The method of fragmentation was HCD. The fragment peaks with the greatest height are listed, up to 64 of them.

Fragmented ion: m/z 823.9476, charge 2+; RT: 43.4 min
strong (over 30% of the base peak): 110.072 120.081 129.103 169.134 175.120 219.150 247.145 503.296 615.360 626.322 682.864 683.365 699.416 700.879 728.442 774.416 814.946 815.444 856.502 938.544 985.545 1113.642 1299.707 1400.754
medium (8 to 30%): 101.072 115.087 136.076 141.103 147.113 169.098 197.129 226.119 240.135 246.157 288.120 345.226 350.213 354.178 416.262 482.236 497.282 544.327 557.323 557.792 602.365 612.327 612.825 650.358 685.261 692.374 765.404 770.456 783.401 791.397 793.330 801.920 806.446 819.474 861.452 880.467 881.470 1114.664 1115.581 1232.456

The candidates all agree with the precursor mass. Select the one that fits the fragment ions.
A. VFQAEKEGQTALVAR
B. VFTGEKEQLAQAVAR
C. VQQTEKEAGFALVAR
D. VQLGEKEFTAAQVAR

B, that is, VFTGEKEQLAQAVAR. Matched fragment ions of the b and y series: 7 for A, 18 for B, 4 for C and 6 for D.

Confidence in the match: confident
Assignments: y1 +R (175.120); y2 +A (246.157); y3 +V (345.226); y4 +A (416.262); y5 +Q (544.327); y6 +A (615.360); y7 +L (728.442); y8 +Q (856.502); y9 +E (985.545); y10 +K (1113.642); y10++ (557.323); y12 +GE (1299.707); y12++ (650.358); y13 +T (1400.754); y13++ (700.879); y14++ +F (774.416); b2 +VF (247.145); b7 (791.397); y14-H2O++ (765.404); b13-H2O++ (692.374); a2 (219.150); parent-H2O++ (814.946); parent-NH3++ (815.444); TGE internal (288.120); Q immonium (101.072); F immonium (120.081)